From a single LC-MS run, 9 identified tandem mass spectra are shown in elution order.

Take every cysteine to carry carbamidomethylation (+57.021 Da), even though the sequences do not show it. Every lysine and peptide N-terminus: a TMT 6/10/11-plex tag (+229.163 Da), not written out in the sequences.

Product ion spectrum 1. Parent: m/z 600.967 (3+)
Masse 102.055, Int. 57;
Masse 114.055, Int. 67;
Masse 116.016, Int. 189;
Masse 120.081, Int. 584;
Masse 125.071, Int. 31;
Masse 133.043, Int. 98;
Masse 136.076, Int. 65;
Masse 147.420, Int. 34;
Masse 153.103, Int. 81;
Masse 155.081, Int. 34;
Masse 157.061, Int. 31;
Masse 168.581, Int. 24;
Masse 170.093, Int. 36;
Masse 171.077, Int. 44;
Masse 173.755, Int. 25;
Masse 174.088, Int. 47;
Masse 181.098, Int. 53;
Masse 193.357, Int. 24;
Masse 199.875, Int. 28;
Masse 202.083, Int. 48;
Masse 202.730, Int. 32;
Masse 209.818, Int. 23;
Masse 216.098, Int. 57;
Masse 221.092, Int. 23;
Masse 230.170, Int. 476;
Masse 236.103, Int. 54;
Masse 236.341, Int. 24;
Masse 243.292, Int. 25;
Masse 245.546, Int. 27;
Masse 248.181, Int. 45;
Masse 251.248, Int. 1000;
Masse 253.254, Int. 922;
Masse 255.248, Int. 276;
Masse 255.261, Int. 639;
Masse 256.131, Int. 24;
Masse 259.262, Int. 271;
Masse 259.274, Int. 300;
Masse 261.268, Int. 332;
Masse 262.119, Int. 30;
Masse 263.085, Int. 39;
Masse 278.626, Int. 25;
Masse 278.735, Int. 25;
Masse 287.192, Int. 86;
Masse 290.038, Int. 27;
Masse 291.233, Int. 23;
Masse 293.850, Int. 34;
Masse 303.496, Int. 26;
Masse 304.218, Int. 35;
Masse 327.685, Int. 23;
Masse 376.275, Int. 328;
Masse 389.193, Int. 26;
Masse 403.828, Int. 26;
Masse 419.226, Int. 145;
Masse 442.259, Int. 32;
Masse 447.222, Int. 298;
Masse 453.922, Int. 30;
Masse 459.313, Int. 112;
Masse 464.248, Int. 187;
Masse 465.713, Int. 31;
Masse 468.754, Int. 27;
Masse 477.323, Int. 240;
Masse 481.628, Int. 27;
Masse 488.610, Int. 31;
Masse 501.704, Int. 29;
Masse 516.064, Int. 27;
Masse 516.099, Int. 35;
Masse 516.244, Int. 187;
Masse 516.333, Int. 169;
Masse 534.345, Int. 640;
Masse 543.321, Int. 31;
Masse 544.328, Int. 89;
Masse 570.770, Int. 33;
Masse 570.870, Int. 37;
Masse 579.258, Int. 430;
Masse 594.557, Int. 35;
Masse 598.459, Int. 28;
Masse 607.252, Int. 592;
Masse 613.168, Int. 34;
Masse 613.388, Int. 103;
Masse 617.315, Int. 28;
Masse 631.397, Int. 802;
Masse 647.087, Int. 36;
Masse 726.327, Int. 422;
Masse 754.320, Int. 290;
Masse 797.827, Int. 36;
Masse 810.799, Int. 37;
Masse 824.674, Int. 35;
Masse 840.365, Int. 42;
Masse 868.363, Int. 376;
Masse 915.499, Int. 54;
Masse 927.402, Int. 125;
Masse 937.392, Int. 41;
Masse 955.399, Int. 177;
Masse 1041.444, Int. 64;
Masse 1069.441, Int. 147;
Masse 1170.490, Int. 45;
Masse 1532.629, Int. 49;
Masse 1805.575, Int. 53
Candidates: {"GCCFNSNTPGTK": "99%"}
Peak assignments: 120.081: immonium F; 133.043: immonium C(cam); 155.081: internal-PG; 174.088: internal-NS-CO; 202.083: internal-NS; 216.098: internal-NT; 230.170: tag ion; 256.131: internal-TPG; 262.119: internal-FN; 287.192: b1; 376.275: y1; 419.226: a2; 447.222: b2; 459.313: y2-H2O; 477.323: y2; 516.333: y3-H2O; 534.345: y3; 579.258: a3; 607.252: b3; 613.388: y4-H2O; 631.397: y4; 726.327: a4; 754.320: b4; 840.365: a5; 868.363: b5; 927.402: a6; 937.392: b6-H2O; 955.399: b6; 1041.444: a7; 1069.441: b7; 1170.490: b8

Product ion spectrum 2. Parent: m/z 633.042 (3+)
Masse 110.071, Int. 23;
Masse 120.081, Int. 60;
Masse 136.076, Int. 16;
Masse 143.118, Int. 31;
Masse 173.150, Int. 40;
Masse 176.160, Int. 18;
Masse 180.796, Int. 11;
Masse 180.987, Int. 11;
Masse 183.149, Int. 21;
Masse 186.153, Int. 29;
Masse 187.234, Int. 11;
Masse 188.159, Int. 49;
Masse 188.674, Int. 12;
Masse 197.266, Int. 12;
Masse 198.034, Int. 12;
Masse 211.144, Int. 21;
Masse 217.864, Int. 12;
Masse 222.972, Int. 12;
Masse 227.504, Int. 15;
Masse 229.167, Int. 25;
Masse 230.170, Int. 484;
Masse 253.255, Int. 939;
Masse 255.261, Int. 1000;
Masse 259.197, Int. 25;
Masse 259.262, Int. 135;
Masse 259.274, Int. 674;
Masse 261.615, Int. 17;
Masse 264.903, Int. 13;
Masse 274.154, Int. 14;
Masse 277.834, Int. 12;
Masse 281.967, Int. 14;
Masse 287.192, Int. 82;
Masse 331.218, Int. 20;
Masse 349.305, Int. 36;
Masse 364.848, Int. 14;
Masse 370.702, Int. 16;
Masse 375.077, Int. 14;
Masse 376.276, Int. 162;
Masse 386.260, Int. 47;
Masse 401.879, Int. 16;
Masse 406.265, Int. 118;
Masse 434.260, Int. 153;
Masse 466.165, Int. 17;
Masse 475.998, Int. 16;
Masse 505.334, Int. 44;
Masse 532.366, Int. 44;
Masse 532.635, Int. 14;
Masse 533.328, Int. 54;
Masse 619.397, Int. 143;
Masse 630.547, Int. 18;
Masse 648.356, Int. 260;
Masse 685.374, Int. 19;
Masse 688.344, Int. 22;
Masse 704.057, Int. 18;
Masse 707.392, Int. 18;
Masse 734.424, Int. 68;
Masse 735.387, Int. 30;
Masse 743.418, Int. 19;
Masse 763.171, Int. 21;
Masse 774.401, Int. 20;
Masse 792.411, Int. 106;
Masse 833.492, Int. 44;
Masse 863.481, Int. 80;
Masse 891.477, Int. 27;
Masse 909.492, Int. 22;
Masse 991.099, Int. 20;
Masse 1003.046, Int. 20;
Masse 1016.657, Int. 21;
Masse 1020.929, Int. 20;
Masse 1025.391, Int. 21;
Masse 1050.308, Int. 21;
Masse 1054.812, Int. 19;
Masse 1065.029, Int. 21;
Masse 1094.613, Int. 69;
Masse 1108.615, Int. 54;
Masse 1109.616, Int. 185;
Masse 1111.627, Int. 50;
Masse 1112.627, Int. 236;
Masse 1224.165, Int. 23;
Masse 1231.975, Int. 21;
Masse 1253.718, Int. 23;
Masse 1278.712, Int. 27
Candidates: {"GFVDSGVKEGSK": "99%"}
Peak assignments: 120.081: immonium F; 230.170: tag ion; 259.197: a1; 287.192: b1; 376.276: y1; 406.265: a2; 434.260: b2; 505.334: a3; 533.328: b3; 648.356: b4; 707.392: a5; 735.387: b5; 774.401: b6-H2O; 792.411: b6; 863.481: a7; 891.477: b7

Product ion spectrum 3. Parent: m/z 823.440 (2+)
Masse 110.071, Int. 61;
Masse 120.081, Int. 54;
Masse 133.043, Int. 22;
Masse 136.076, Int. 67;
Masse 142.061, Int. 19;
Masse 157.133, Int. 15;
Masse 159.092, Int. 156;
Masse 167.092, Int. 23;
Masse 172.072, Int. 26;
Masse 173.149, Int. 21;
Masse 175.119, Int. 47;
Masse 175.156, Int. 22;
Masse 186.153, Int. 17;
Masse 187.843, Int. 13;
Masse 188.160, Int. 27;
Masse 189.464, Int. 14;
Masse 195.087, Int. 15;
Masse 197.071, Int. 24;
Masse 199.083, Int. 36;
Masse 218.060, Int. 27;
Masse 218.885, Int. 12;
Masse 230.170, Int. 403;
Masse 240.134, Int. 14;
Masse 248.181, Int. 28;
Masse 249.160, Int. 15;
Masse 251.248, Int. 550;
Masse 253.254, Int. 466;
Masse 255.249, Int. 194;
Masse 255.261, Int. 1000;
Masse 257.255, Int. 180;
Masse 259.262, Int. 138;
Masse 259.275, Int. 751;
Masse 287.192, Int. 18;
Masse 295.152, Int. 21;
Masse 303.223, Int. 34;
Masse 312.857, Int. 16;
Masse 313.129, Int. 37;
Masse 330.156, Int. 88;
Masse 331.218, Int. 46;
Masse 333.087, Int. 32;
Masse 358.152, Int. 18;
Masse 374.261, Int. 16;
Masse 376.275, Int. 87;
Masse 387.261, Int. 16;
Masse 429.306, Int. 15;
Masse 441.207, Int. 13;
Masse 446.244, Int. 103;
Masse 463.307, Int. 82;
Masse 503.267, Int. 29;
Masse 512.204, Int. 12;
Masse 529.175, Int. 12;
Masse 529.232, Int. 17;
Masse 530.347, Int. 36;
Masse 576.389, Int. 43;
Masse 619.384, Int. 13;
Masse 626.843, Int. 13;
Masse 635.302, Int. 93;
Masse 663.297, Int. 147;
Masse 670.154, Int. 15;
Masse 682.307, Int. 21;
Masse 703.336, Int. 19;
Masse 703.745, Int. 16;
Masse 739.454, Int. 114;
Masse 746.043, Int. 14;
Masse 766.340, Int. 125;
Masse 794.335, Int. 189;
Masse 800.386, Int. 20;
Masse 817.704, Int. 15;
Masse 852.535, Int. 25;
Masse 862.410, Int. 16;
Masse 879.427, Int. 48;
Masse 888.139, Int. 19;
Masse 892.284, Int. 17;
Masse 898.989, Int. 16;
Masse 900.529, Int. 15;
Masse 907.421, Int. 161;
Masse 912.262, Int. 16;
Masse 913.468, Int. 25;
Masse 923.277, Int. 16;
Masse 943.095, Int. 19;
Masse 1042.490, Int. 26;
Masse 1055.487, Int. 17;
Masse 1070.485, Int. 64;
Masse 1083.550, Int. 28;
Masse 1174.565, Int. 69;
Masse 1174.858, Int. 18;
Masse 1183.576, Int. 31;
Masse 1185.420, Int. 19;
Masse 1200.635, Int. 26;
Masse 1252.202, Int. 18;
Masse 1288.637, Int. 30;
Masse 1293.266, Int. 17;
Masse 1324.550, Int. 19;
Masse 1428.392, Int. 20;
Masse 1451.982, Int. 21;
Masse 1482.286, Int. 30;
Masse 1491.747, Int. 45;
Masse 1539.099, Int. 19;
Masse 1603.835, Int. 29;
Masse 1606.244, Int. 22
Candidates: {"TDGCMIYLSK": "99%"}
Peak assignments: 133.043: immonium C(cam); 136.076: immonium Y; 230.170: tag ion; 303.223: a1; 331.218: b1; 376.275: y1; 446.244: b2; 463.307: y2; 503.267: b3; 576.389: y3; 635.302: a4; 663.297: b4; 739.454: y4; 766.340: a5; 794.335: b5; 852.535: y5; 879.427: a6; 907.421: b6; 1042.490: a7; 1070.485: b7; 1183.576: b8; 1200.635: y8

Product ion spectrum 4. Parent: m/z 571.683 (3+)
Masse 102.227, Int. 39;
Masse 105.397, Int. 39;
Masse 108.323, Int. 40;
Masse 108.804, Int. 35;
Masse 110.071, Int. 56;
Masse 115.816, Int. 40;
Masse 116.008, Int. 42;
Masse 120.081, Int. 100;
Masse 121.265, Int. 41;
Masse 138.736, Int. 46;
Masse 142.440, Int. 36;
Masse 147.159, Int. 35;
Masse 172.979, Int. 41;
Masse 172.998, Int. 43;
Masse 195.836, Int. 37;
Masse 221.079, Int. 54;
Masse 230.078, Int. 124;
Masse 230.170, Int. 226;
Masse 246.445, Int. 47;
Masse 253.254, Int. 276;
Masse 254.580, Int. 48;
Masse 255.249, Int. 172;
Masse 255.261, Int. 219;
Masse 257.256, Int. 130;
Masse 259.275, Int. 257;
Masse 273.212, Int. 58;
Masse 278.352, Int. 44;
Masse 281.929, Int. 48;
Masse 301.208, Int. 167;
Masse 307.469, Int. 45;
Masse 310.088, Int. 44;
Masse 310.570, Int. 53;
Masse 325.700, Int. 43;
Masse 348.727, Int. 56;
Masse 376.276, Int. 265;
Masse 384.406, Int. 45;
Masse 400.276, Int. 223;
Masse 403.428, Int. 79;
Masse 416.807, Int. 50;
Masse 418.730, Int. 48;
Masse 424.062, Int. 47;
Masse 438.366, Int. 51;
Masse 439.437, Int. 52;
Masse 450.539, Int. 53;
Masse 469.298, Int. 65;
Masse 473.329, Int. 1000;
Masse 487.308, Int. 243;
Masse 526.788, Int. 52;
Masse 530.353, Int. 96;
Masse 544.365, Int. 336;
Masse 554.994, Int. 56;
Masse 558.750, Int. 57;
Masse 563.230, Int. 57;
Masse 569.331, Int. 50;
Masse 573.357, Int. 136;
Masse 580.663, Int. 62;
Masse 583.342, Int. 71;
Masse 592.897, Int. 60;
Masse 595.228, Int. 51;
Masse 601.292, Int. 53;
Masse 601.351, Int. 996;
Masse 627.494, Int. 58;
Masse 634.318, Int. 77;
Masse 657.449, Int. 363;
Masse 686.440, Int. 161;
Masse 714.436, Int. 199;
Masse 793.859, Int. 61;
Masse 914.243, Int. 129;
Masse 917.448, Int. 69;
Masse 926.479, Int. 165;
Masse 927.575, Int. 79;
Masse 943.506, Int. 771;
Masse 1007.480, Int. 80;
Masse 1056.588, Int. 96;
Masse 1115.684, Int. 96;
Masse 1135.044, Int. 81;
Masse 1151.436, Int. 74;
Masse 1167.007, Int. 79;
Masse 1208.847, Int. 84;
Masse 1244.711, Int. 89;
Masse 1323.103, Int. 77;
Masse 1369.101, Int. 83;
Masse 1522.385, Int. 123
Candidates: {"AVSNINDIIAPK": "99%"}
Peak assignments: 230.078: internal-ND; 230.170: tag ion; 273.212: a1; 301.208: b1; 376.276: y1; 400.276: b2; 469.298: b3-H2O; 473.329: y2; 487.308: b3; 544.365: y3; 573.357: a4; 583.342: b4-H2O; 601.351: b4; 657.449: y4; 686.440: a5; 714.436: b5; 926.479: b7-NH3; 943.506: b7; 1056.588: b8

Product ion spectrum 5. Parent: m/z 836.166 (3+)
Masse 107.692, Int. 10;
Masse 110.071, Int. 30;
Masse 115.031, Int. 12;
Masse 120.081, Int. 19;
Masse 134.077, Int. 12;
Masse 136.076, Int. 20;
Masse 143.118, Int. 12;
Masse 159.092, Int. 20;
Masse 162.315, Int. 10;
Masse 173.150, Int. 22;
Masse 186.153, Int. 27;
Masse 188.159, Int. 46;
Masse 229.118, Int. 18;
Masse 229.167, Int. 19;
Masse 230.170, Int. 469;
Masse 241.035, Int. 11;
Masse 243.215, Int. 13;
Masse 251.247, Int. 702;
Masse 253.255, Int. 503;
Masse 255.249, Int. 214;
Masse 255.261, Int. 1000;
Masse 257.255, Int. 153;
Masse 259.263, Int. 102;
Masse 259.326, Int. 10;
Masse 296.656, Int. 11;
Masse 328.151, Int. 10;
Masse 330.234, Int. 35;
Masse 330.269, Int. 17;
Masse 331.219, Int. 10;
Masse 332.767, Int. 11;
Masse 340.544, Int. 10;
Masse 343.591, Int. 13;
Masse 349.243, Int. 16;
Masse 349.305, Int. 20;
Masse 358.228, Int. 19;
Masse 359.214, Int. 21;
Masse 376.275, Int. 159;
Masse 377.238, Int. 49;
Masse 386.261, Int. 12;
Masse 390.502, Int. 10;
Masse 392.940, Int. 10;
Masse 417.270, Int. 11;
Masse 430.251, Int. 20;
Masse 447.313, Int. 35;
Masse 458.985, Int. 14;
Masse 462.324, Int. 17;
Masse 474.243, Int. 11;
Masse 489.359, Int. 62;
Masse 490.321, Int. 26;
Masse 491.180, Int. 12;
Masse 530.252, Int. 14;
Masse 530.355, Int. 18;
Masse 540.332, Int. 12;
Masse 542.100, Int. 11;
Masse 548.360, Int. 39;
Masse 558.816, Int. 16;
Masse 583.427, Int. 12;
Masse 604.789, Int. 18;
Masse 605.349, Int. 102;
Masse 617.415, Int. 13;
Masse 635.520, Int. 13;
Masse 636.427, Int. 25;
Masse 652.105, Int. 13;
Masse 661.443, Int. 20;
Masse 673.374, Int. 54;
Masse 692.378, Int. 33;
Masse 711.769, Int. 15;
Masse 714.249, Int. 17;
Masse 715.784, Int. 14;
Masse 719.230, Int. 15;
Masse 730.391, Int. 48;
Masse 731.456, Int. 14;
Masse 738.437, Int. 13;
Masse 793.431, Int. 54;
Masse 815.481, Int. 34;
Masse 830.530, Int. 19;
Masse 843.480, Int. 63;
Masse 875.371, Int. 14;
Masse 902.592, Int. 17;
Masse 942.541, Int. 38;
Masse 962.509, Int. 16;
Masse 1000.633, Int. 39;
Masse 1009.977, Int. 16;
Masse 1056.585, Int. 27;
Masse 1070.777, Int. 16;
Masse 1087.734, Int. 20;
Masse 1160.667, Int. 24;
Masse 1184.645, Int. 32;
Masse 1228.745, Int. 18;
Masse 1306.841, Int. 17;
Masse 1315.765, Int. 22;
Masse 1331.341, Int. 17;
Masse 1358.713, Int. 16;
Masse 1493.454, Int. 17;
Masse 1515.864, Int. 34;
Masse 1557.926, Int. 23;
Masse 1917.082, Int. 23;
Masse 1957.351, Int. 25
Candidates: {"FLDSTPVKQEELLTAK": "90%"}
Peak assignments: 120.081: immonium F; 230.170: tag ion; 349.243: a1; 376.275: y1; 377.238: b1; 447.313: y2; 462.324: a2; 490.321: b2; 530.355: y3-H2O; 548.360: y3; 605.349: b3; 661.443: y4; 692.378: b4; 793.431: b5; 1160.667: y8
Likely also present: QSLDGLVNQLK, 2+, precursor 837.01. Ions: 489.359: y2; 617.415: y3; 673.374: b4; 730.391: b5; 731.456: y4; 830.530: y5; 843.480: b6; 942.541: b7; 1000.633: y7; 1056.585: b8; 1184.645: b9; 1228.745: y9

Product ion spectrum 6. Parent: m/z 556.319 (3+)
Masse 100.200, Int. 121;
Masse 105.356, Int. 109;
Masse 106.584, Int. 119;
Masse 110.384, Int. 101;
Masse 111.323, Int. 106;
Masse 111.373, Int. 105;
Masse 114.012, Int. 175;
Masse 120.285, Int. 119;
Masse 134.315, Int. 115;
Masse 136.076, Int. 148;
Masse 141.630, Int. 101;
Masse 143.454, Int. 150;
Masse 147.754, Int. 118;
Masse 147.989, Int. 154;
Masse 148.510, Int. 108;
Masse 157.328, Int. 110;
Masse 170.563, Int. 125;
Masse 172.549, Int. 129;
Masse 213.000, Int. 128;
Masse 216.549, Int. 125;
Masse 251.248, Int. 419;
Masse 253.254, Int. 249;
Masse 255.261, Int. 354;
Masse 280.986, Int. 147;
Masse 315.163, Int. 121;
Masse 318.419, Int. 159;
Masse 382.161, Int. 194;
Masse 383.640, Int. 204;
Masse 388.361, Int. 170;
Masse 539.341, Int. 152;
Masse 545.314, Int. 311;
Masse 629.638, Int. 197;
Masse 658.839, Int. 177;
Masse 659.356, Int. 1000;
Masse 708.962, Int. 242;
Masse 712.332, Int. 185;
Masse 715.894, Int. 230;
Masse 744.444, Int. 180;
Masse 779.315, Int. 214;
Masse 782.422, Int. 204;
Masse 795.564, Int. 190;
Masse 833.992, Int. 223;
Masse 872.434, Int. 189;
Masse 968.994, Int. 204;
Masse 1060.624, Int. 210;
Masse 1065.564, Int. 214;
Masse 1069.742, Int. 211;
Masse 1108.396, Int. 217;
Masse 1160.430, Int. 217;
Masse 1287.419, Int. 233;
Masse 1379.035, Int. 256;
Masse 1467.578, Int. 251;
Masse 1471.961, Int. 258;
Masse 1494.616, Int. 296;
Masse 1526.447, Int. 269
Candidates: {"DLSNLIQDYK": "85%"}
Peak assignments: 136.076: immonium Y; 539.341: y2; 545.314: b3; 659.356: b4; 782.422: y4

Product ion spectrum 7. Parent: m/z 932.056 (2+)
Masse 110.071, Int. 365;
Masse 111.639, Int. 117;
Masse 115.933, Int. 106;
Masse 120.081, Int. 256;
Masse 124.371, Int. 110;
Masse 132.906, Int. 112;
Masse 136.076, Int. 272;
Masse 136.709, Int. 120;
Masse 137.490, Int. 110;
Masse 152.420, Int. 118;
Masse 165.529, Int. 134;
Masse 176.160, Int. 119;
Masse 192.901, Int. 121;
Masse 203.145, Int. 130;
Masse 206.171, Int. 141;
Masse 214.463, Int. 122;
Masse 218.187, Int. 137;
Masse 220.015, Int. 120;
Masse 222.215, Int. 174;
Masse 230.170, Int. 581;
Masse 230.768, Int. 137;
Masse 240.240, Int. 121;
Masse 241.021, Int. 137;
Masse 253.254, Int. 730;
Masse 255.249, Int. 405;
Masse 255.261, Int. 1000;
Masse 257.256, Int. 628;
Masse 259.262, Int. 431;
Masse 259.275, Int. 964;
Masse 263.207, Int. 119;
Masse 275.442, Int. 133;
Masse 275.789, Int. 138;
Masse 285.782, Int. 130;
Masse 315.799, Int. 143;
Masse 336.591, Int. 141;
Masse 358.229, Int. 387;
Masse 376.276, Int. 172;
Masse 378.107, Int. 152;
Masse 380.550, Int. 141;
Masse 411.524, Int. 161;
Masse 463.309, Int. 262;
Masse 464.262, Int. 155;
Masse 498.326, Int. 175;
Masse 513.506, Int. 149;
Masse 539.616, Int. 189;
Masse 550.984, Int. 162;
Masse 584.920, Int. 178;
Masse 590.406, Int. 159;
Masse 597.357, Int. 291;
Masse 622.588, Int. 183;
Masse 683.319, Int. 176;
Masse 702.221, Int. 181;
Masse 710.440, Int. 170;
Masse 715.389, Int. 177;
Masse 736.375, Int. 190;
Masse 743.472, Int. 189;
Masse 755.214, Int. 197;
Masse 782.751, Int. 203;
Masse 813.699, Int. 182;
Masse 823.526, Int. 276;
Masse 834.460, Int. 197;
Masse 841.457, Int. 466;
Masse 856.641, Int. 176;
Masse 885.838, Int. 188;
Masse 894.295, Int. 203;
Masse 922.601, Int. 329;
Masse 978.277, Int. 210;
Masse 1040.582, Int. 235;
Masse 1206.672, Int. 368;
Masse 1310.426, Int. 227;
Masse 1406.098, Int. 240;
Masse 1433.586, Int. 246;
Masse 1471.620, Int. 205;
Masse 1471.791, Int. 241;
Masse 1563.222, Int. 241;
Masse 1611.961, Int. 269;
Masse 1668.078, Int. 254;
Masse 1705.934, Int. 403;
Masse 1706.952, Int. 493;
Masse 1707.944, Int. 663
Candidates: {"GAPAAIIVYDVTSK": "90%"}
Peak assignments: 136.076: immonium Y; 230.170: tag ion; 358.229: b2; 376.276: y1; 463.309: y2; 597.357: b5; 710.440: b6; 823.526: b7; 922.601: b8; 1040.582: y7

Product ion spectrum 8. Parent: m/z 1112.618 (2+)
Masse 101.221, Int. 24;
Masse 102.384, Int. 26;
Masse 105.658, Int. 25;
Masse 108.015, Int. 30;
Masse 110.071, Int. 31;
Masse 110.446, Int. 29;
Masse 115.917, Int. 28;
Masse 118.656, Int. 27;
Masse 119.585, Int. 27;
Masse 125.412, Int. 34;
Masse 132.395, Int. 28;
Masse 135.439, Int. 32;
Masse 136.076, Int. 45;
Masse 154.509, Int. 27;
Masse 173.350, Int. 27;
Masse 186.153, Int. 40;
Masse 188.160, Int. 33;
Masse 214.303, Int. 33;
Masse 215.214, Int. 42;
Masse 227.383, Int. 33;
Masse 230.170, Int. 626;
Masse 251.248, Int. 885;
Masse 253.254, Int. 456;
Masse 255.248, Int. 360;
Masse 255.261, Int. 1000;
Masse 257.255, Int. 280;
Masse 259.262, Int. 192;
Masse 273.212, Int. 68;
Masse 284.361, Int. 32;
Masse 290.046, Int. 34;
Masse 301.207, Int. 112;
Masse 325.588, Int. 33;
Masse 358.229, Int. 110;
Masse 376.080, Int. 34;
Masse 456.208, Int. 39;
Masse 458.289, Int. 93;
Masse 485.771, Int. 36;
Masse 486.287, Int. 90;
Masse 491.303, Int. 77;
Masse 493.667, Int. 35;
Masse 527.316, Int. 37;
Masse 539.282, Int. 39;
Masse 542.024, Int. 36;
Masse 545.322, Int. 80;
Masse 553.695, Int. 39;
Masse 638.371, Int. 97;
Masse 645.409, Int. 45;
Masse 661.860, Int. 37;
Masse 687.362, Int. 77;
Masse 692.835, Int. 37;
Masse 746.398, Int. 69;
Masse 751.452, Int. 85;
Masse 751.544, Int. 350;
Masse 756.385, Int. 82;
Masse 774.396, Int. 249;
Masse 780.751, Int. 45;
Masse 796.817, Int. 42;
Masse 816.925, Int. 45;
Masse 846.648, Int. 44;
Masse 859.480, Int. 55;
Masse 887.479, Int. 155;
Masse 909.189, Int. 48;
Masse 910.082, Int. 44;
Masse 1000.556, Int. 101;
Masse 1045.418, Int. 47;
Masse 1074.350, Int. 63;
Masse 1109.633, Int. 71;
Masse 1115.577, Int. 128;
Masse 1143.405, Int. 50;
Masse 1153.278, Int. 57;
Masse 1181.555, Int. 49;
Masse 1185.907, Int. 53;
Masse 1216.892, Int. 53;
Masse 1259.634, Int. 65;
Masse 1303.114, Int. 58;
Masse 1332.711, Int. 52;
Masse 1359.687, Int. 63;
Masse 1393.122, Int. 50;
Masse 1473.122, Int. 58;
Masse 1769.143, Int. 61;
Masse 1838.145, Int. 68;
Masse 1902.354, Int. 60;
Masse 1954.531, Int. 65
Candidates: {"AGQSNSIIDGSTLIFDK": "99%"}
Peak assignments: 230.170: tag ion; 273.212: a1; 301.207: b1; 358.229: b2; 458.289: a3; 486.287: b3; 491.303: y2; 638.371: y3; 687.362: b5; 746.398: a6; 751.452: y4; 756.385: b6-H2O; 774.396: b6; 859.480: a7; 887.479: b7; 1000.556: b8; 1109.633: y8; 1259.634: b11

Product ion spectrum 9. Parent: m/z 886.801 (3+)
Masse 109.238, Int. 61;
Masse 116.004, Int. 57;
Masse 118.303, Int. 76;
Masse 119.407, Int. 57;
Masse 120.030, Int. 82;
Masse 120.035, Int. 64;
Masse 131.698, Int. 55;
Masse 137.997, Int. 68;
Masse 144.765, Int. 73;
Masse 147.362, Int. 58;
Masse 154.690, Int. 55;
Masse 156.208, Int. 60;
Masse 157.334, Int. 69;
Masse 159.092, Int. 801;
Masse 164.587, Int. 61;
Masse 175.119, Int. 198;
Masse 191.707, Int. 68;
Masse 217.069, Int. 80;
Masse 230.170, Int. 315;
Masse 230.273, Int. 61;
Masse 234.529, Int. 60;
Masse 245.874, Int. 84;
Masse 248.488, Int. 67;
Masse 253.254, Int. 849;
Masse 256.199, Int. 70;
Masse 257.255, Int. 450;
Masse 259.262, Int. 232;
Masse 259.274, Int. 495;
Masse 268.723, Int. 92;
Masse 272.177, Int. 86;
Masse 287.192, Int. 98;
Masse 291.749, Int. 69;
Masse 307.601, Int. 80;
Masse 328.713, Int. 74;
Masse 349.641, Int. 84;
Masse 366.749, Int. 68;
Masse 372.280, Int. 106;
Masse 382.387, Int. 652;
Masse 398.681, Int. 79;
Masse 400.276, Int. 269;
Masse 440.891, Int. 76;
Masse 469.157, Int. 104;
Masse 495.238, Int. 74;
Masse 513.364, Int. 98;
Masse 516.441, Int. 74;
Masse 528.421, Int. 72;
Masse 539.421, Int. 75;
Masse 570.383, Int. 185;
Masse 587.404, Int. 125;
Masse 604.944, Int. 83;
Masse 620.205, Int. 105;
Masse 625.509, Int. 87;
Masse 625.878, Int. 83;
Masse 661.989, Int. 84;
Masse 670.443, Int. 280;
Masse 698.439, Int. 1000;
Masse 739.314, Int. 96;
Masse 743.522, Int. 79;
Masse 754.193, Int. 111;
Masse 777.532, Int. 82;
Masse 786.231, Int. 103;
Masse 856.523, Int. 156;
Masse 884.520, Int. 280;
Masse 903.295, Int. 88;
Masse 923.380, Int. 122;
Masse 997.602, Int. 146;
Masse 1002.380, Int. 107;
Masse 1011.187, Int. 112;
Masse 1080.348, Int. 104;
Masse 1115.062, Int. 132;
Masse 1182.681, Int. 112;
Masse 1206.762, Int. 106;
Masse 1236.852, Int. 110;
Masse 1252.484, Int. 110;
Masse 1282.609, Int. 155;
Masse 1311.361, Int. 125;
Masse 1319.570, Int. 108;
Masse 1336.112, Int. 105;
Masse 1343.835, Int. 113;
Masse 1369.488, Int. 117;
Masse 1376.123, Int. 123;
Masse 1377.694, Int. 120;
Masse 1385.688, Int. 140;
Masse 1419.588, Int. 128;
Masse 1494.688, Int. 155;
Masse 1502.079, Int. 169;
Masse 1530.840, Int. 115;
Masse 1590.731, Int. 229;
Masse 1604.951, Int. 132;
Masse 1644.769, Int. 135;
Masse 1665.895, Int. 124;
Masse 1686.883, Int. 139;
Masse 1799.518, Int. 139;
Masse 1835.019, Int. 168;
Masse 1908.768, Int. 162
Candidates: {"GILGQWIAPPDMEKEMNDR": "99%"}
Peak assignments: 159.092: immonium W; 175.119: y1; 230.170: tag ion; 287.192: b1; 372.280: a2; 400.276: b2; 513.364: b3; 570.383: b4; 670.443: a5; 698.439: b5; 856.523: a6; 884.520: b6; 997.602: b7; 1590.731: y11; 1644.769: y12-NH3

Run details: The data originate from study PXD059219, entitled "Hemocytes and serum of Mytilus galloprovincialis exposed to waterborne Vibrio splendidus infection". The sample originates from Mytilus galloprovincialis. Mediterranean mussels were challenged with waterborne Vibrio splendidus for 24 hours and hemolymph proteomes were compared with unchallenged controls. Hemocytes and serum were analysed separately, each as a TMT 10-plex of 5 control and 5 infected pools, fractionated into 8 high-pH fractions. The sample: run type: fraction series; material: hemocytes; tmt mix: 5 control and 5 Vibrio splendidus infected pools; fraction: high pH fraction 6. Protease used: trypsin. The peptides were measured on LTQ Orbitrap Elite.